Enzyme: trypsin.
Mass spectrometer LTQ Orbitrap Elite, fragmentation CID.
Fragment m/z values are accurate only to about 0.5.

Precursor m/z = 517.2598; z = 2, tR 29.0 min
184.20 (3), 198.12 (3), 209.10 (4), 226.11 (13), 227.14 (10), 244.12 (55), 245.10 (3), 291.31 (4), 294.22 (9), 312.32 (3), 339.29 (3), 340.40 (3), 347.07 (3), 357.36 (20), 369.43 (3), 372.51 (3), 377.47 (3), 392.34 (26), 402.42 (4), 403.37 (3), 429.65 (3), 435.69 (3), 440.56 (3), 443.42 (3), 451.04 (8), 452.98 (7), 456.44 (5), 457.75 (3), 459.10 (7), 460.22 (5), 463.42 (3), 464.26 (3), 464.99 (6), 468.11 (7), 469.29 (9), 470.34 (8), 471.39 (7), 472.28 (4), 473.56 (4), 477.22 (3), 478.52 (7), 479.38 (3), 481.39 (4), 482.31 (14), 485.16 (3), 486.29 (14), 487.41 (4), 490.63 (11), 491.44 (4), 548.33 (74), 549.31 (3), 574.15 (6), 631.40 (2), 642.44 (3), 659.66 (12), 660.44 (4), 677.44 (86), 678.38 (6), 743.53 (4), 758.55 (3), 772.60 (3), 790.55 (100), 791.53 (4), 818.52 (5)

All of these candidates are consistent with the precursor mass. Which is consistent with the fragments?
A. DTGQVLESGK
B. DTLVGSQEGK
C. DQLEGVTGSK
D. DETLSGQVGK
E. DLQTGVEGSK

Candidate C. For the b and y ions, the match counts are 4 for A, 4 for B, 13 for C, 3 for D and 8 for E.

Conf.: 0.99
Assigned peaks:
* 226.11 = b2-18
* 244.12 = b2
* 291.31 = y3
* 357.36 = b3
* 392.34 = y4
* 469.29 = b4-17
* 486.29 = b4
* 487.41 = b4 M+1
* 548.33 = y6
* 549.31 = y6 M+1
* 642.44 = b6
* 677.44 = y7
* 678.38 = y7 M+1
* 743.53 = b7
* 790.55 = y8
* 791.53 = y8 M+1